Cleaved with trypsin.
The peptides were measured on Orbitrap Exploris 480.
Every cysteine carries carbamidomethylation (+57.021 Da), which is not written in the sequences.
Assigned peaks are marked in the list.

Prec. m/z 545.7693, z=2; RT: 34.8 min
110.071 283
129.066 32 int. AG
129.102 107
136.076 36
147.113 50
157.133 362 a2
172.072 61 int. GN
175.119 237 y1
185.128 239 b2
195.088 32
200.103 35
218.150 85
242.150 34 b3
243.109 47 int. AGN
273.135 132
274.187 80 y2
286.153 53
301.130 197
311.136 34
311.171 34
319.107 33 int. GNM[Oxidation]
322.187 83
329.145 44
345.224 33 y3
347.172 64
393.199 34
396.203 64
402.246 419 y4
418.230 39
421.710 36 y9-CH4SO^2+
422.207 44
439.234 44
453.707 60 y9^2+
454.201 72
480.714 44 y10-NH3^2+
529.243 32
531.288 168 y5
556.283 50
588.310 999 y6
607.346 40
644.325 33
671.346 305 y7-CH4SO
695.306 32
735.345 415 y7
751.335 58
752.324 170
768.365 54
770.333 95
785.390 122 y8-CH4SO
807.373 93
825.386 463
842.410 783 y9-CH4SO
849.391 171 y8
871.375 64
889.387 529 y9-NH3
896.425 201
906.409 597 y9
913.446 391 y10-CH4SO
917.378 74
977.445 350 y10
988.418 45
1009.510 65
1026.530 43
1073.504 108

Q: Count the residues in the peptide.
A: The peptide is 11 residues long.

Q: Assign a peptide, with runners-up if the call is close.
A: LAGNM[Oxidation]GEGAVR (0.99)

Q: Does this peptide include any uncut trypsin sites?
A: None present.